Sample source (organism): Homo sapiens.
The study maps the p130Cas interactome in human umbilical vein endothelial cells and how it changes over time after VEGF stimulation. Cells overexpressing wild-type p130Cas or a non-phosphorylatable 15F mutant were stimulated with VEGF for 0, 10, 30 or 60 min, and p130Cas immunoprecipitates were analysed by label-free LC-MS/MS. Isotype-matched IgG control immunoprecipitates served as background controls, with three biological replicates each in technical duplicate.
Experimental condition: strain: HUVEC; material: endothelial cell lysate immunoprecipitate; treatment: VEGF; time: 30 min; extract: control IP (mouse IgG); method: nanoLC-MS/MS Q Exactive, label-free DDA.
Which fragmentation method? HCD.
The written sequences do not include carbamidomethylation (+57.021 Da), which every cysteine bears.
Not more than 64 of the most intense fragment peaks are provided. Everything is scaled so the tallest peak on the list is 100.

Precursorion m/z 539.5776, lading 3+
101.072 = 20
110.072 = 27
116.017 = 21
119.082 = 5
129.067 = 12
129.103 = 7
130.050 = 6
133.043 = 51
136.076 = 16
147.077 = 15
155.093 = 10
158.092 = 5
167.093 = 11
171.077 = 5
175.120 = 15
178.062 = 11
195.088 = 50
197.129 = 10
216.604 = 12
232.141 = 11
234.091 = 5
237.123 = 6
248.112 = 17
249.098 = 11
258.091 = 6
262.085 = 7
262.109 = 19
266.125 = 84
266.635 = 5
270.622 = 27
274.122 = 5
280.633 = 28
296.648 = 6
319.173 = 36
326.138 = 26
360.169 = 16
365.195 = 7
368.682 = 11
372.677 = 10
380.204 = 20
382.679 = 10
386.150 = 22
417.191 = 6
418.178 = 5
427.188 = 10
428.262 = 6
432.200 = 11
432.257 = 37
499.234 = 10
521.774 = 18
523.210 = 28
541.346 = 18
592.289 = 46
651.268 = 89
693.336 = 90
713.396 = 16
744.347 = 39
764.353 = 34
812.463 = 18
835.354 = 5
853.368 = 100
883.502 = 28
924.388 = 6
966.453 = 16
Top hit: HQPCQICTCLSGR
Match confidence: near certain
Other candidates: none close
Modified residues: only the fixed ones
Elemental formula: C63H105N23O21S3
Mass error: +5.7 ppm
Matched intensity: 64%
Backbone bonds with an ion: 10 of 12
Peaks accounted for:
y1: 175.120
y2: 232.141
y3: 319.173
y4: 432.257
y5: 592.289
y5 2+: 296.648
y6: 693.336
y7: 853.368
y7 2+: 427.188
y8: 966.453
b2: 266.125
b4: 523.210
b4 2+: 262.109
b5: 651.268
b5 2+: 326.138
b6: 764.353
b6 2+: 382.679
b7: 924.388
y1-NH3: 158.092
y7-H2O: 835.354
y7-H2O 2+: 418.178
b2-H2O: 248.112
b2-NH3: 249.098
int CT-CO: 234.091
int PC: 258.091
int CT: 262.085
int IC: 274.122
int QPC: 386.150
int PCQI: 499.234
Q immonium: 101.072
H immonium: 110.072
C(cam) immonium: 133.043